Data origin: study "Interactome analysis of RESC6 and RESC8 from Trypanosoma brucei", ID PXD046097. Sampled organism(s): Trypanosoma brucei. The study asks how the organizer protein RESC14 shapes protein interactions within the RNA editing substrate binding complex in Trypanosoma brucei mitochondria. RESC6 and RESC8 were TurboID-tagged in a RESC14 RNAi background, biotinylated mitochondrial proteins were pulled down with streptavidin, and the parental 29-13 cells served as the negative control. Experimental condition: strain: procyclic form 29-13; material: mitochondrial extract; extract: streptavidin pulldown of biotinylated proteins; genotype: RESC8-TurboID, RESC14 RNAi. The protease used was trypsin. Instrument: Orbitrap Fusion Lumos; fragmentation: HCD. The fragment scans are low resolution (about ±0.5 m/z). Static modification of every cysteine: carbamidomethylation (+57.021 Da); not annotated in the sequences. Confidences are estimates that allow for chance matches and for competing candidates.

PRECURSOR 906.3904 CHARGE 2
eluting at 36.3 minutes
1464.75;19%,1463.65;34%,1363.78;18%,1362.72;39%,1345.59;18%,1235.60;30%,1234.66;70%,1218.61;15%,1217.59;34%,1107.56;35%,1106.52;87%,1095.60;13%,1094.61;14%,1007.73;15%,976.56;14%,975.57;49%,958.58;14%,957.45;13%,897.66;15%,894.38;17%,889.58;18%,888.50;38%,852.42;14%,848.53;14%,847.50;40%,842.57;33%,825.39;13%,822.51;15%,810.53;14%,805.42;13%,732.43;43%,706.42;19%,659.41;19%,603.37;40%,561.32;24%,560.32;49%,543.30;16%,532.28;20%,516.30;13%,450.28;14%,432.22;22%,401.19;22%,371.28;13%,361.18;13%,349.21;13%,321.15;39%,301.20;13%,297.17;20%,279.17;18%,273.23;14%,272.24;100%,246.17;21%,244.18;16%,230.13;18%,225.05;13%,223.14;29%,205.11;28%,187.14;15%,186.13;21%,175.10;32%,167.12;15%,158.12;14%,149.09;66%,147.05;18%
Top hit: AGGYTQQMQDEAMEPR [very high]
Modified residues: none | Theoretical neutral mass: 1810.7614 Da | Mass error: +2.7 ppm | Bond coverage: 14 of 15 | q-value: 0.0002 | From protein: Metalloprotease, putative (Tb11.01.6360, Q381W2) | Precursor neutral mass: 1810.766 Da | Order taken from the database: A1-G2
Peak annotations: 158.12 [a3 or y1-NH3] | 175.10 [y1] | 186.13 [b3] | 272.24 [y2] | 321.15 [a4] | 349.21 [b4] | 401.19 [y3] | 432.22 [b5-H2O] | 450.28 [b5] | 532.28 [y4] | 560.32 [b6-H2O] | 603.37 [y5] | 706.42 [b7] | 732.43 [y6] | 842.57 [y14^2] | 847.50 [y7] | 848.53 [y7+i] | 897.66 [precursor-H2O^2] | 957.45 [y8-H2O] | 975.57 [y8] | 976.56 [y8+i] | 1106.52 [y9] | 1107.56 [y9+i] | 1234.66 [y10] | 1235.60 [y10+i] | 1345.59 [y11-NH3] | 1362.72 [y11] | 1363.78 [y11+i] | 1463.65 [y12] | 1464.75 [y12+i]